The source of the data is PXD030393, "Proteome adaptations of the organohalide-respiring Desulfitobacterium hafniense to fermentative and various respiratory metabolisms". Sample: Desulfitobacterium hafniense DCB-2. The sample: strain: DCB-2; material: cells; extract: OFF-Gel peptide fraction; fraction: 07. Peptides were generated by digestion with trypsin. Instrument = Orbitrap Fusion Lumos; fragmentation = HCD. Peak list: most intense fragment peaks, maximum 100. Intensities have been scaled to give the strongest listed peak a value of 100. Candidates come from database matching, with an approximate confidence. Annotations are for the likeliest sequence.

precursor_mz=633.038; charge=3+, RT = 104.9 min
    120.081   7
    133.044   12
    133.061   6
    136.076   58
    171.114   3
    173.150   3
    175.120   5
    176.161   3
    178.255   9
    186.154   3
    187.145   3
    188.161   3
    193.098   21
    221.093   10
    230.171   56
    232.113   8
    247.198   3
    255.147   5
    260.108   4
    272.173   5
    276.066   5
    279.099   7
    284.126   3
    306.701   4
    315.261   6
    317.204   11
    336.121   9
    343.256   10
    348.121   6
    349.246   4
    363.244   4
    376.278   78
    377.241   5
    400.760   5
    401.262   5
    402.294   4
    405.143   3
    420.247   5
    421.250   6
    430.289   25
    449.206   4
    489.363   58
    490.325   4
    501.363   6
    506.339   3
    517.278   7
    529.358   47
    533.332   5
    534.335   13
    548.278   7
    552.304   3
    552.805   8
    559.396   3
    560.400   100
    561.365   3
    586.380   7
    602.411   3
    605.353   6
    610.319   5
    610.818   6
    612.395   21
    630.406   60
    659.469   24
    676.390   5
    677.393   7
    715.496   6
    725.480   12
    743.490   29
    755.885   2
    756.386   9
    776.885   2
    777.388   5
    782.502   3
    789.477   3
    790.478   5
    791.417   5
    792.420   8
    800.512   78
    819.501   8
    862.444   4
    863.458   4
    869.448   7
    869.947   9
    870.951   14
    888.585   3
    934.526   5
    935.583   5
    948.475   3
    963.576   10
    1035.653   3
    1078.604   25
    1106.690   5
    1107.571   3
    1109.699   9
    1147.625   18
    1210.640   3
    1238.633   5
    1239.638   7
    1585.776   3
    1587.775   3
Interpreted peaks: Imm-C(cam) = 133.044, Imm-Y = 136.076, int(LG) = 171.114, int(GY-CO) = 193.098, int(GY) = 221.093, whole tag = 230.171, int(C(cam)V-CO) = 232.113, int(C(cam)V) = 260.108, int(DC(cam)) = 276.066, int(YD) = 279.099, b1 = 317.204, int(GYD) = 336.121, y1 = 376.278, a2 = 402.294, b2 = 430.289, int(LGYD) = 449.206, y2 = 489.363, a3 = 501.363, b3 = 529.358, y3 = 560.400, a4 = 602.411, b4-H2O = 612.395, b4 = 630.406, y4 = 659.469, a5 = 715.496, b5-H2O = 725.480, b5 = 743.490, b6-H2O = 782.502, b6 = 800.512, y5 = 819.501, y6 = 934.526, a7 = 935.583, b7 = 963.576, b8 = 1078.604, a9 = 1210.640, b9 = 1238.633, b9 13C = 1239.638
Top hit: (tmt)-SLVTLGYDC(cam)VALK(tmt) - 99%
Calculated mass: 1896.0796 Da; Intensity explained: 71%; Cleavages seen: 12 of 12; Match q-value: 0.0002; From protein: Rhodanese domain protein (Dhaf_1508, B8FP35); Residues: 296-308; Neutral mass: 1896.092 Da